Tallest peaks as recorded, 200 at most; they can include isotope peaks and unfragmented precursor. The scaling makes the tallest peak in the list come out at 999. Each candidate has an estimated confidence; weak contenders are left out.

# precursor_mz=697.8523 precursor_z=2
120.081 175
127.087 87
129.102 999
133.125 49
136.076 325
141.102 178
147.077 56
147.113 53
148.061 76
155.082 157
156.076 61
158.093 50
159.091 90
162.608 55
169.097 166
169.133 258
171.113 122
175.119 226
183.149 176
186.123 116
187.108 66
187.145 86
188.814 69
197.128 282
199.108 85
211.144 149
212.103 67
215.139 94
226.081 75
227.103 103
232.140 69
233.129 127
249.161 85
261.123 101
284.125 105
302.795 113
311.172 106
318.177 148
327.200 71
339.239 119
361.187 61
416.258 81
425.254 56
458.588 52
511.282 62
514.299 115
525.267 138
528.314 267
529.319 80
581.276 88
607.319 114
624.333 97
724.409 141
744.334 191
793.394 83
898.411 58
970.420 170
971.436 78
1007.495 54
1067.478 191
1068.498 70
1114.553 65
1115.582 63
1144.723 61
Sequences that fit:
1. LTIPPEYGYGER	secure, 99%
Molecular formula: C64H95N15O20 | Calculated mass: 1393.6878 Da | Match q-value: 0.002 | Residues whose order the peaks leave open: L1-T2, P5-E6, G8-Y9, G10-E11
Peak labels: 175.119: y1, 361.187: y3, 581.276: y5, 744.334: y6, 970.420: y8, 1067.478: y9, 215.139: b2, 158.093: y1-NH3, 197.128: b2-H2O, 187.145: a2, 136.076: Y immonium

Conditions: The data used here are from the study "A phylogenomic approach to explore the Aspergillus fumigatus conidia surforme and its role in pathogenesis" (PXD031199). Experimental condition: material: conidial surface peptides (trypsin shaving); medium: potato dextrose agar. Enzymatic digestion was performed using trypsin. Mass spectrometer: Q Exactive HF.